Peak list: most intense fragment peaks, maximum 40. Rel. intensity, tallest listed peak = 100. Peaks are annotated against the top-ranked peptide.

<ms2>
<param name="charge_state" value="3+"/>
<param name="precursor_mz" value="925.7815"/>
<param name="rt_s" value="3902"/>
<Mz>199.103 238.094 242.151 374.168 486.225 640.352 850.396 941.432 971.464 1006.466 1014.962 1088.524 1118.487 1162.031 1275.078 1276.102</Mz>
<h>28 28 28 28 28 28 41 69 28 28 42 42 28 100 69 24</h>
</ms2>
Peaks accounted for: {"1162.031": "y20 2+", "941.432": "y17 2+", "1275.078": "y22 2+", "1014.962": "y18 2+", "374.168": "int(PEF)", "1006.466": "y18-NH3 2+"}
What it could be:
* LIPEFFFGSGSC(cam)VRPSAC(cam)PALFC(cam)R - low

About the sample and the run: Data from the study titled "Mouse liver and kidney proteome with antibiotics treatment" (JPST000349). The sample derives from Mus musculus. Experimental condition: material: kidney. Proteolysis: trypsin. Instrument for these spectra: TripleTOF 5600.